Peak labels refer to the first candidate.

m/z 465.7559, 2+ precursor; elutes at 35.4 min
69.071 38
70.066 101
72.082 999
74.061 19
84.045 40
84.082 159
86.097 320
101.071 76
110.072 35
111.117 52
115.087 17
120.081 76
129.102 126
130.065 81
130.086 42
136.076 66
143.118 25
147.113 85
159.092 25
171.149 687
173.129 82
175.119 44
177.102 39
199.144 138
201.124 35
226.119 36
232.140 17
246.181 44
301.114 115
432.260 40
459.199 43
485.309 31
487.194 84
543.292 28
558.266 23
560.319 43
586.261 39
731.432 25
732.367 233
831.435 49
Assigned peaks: 147.113: y1 +K | 246.181: y2 +V | 432.260: y3 +W | 560.319: y4 +Q | 732.367: y6 +GD | 831.435: y7 +V | 199.144: b2 +VV | 129.102: y1-H2O | 130.086: y1-NH3 | 543.292: y4-NH3 | 171.149: a2 | 301.114: internal GDQ | 487.194: internal GDQW | 72.082: V immonium | 84.045: Q-NH3 immonium | 84.082: K-NH3 immonium | 101.071: Q immonium | 159.092: W immonium
Best match: VVGDQWVK [near certain]
Elemental formula: C43H67N11O12; Theoretical neutral mass: 929.4971 Da; Bonds covered: 6 of 7; From protein: D-xylose-binding periplasmic protein (Moth_2022, Q2RGX1); Precursor neutral mass: 929.497 Da; Order taken from the database: G3-D4

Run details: The biological material was derived from Moorella thermoacetica ATCC 39073. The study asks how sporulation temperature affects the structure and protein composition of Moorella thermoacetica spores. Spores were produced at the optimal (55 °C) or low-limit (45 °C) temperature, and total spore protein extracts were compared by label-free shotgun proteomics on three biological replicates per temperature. Experimental condition: strain: ATCC 39073; material: spores; treatment: sporulation at 55 °C; medium: meat liver agar; extract: total spore protein extract. enzyme=trypsin. The instrument was Exactive Plus, and the fragmentation method was HCD.